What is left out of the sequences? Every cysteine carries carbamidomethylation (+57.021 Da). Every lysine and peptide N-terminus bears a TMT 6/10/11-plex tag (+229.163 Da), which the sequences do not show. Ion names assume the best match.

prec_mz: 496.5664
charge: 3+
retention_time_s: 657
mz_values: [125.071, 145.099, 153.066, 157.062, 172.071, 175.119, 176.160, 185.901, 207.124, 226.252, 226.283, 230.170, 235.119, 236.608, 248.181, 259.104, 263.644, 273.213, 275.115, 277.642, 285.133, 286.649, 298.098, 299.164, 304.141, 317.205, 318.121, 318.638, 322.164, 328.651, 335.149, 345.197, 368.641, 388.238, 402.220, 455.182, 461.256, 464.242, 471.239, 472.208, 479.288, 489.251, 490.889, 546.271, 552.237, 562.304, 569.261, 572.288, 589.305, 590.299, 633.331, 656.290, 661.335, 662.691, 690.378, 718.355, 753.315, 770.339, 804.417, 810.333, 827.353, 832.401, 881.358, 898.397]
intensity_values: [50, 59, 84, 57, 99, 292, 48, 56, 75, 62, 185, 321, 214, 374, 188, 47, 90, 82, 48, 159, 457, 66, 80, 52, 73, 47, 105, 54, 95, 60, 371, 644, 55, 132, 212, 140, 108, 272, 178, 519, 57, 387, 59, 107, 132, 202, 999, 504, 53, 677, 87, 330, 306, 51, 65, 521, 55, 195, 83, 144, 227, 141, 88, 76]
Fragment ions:
y4: 569.261
b4: 590.299
b1: 345.197
b6: 718.355
y3: 472.208
b4-H2O: 572.288
y4++: 285.133
b3: 489.251
y3++: 236.608
y2: 335.149
y5: 656.290
intact tag: 230.170
b5: 661.335
y1: 175.119
y7: 827.353
internal PH: 235.119
b2: 402.220
a4: 562.304
y6: 770.339
b3-H2O: 471.239
y7-NH3: 810.333
b7: 832.401
y3-NH3: 455.182
y4-NH3: 552.237
a3: 461.256
y2-NH3: 318.121
internal GN: 172.071
y8-NH3: 881.358
internal HC: 298.098
y8: 898.397
internal PH-CO: 207.124
y5++: 328.651
parent-NH3+++: 490.889
y6-NH3: 753.315
internal GNS: 259.104
a1: 317.205
Ranking: {"N(deam)GSTAGNSPHCR": "99%"}
Modified residues: deamidation on N1 | Calculated mass: 1486.6786 Da | Precursor error: -0.8 ppm | Intensity explained: 79% | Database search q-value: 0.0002 | Protein match: DnaJ homolog subfamily B member 14 (DNAJB14, Q8TBM8) | Residues: 53-64 | Species: Homo sapiens

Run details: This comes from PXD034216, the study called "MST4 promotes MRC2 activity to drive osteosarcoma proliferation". The material is from Homo sapiens. Sample details: strain: SaOS-2; material: osteosarcoma cells; tmt mix: MST4 overexpression and empty vector control, three replicates each. Enzymatic digestion was performed using trypsin. Acquired on Orbitrap Fusion with HCD.